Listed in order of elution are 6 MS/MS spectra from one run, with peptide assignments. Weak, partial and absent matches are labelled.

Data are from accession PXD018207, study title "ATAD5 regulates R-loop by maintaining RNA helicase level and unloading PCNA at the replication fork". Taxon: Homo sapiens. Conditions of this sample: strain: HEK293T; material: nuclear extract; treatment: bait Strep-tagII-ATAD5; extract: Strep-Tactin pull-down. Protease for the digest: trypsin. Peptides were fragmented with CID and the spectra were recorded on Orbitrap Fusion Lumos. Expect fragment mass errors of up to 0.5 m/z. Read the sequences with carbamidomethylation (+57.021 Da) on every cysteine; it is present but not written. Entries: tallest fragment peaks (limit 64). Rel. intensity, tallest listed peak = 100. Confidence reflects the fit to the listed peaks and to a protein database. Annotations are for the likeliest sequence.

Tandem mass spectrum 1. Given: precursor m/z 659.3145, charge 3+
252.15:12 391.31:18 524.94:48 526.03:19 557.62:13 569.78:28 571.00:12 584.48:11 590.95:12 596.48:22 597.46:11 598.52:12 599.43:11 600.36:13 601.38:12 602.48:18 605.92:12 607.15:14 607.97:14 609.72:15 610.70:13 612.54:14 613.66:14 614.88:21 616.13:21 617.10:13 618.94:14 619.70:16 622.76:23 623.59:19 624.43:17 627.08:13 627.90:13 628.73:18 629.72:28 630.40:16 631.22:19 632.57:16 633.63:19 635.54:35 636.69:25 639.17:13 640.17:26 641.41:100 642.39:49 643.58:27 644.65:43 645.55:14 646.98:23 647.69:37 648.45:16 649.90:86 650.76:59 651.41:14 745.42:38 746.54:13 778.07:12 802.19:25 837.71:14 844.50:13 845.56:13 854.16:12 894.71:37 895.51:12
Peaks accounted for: 745.42 (y7) | 844.50 (y8 +V) | 802.19 (y15 2+) | 837.71 (y16 2+ +A) | 894.71 (y17 2+ +N) | 644.65 (b13 2+) | 746.54 (y7 iso1)
Ranking:
#1 STNATNSNVKDVGAEEPSR, 90%
Mass error: -1.3 ppm
Residues whose order the peaks leave open: S1-T2, T5-D11, A14-R19

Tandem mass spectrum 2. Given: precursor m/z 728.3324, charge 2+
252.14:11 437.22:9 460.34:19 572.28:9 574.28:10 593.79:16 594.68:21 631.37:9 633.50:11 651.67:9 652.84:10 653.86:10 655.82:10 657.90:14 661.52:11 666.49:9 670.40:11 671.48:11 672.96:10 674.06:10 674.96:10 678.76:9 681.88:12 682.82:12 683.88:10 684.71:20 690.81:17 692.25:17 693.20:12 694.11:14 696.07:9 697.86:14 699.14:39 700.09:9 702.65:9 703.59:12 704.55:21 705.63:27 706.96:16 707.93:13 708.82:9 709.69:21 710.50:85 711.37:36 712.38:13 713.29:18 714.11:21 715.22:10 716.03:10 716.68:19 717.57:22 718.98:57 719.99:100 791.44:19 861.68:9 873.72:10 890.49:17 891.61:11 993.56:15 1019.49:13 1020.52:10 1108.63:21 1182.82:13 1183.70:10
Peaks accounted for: 791.44 (y7) | 890.49 (y8 +V) | 1019.49 (y9 +E) | 437.22 (b3 +CLY) | 993.56 (b8) | 1108.63 (b9 +D) | 718.98 (prec-H2O 2+) | 891.61 (y8 iso1) | 1020.52 (y9 iso1)
Ranking:
#1 CLYEVGRDDNSK, 99%
Mass error: +2.9 ppm
Residues whose order the peaks leave open: C1-Y3, G6-D8, N10-K12

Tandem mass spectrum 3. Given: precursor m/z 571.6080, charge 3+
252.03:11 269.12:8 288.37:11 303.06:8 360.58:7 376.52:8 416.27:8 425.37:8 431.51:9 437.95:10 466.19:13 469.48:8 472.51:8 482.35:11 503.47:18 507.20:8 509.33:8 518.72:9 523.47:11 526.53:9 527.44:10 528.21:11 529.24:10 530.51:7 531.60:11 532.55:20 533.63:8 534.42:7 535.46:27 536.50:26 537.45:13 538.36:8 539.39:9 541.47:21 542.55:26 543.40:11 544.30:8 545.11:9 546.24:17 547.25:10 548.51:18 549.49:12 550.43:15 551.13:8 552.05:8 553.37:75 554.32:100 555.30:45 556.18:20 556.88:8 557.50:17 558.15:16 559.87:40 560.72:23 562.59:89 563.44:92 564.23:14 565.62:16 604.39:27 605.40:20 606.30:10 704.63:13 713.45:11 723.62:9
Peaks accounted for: 288.37 (y2 +IR) | 416.27 (y3 +Q) | 503.47 (y4 +S) | 604.39 (y5 +T) | 541.47 (y10 2+) | 713.45 (b14 2+)
Ranking:
#1 SEKSEATDGGFTSQIR, 90%
Mass error: +0.5 ppm
Residues whose order the peaks leave open: S1-A6, T7-F11, I15-R16

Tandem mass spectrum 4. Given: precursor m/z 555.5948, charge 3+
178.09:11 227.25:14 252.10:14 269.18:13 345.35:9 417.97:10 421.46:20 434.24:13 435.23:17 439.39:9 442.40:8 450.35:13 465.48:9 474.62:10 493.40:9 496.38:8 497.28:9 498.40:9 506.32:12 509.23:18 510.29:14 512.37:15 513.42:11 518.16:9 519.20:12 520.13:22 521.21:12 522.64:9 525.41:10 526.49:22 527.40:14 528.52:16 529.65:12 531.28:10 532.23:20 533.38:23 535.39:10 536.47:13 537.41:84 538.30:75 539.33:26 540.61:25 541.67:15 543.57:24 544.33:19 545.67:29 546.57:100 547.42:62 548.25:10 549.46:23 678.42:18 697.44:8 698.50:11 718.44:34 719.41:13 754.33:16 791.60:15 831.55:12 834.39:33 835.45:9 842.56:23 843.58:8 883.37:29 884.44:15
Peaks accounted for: 531.28 (y4) | 834.39 (y7 +SSE) | 417.97 (y7 2+) | 718.44 (b6) | 831.55 (b7 +L) | 719.41 (b6 iso1) | 835.45 (y7 iso1)
Ranking:
#1 (pyro)-QIEHQVLSSECHSK, 60%
#2 none of these, 40%

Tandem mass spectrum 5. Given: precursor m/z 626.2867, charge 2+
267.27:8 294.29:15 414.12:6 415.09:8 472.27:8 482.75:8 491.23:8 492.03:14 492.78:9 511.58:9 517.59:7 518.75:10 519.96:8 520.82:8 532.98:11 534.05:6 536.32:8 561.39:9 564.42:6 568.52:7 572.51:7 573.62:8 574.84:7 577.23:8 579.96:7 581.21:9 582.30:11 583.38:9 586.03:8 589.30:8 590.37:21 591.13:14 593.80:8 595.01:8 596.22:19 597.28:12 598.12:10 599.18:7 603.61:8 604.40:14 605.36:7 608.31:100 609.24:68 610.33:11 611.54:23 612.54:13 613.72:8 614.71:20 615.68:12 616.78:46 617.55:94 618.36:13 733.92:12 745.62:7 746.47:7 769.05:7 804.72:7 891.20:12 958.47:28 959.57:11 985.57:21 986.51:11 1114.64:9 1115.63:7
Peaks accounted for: 294.29 (y2 +FK) | 985.57 (y9) | 1114.64 (y10 +E) | 267.27 (b2 +HE) | 958.47 (b9) | 561.39 (y5-H2O) | 617.55 (prec-H2O 2+) | 959.57 (b9 iso1) | 986.51 (y9 iso1) | 1115.63 (y10 iso1)
Ranking:
#1 HEDFSGGIDFK, 90%
Mass error: +1.7 ppm
Residues whose order the peaks leave open: D3-D9, F10-K11

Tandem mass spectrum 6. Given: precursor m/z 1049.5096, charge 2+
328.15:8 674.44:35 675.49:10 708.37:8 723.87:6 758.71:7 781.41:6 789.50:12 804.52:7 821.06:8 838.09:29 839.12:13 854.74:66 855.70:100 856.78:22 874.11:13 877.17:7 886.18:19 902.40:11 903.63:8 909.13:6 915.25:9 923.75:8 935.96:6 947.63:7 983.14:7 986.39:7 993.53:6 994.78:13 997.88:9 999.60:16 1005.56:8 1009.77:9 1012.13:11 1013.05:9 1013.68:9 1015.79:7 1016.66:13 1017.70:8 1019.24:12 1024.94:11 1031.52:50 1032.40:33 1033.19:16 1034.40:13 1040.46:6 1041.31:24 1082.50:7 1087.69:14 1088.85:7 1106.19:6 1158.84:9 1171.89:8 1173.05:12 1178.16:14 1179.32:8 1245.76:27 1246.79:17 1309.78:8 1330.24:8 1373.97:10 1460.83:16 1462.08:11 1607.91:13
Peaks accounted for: 674.44 (y5) | 789.50 (y6 +D) | 1016.66 (y8 +NL) | 1087.69 (y9 +A) | 1158.84 (y10 +A) | 1245.76 (y11 +S) | 1460.83 (y13 +SQ) | 1607.91 (y14 +F) | 804.52 (y14 2+) | 886.18 (y15 2+ +Y) | 328.15 (b3 +NNV) | 1082.50 (b10) | 1309.78 (b12 +NL) | 999.60 (y8-NH3) | 877.17 (y15-H2O 2+) | 708.37 (b6-NH3) | 993.53 (b9-H2O) | 1040.46 (prec-H2O 2+) | 675.49 (y5 iso1) | 1017.70 (y8 iso1) | 1088.85 (y9 iso1) | 1246.79 (y11 iso1)
Ranking:
#1 NNVYFSQSAANLDNAWKR, 99%
Mass error: +0.9 ppm
Residues whose order the peaks leave open: N1-V3, S6-Q7, N11-L12, N14-R18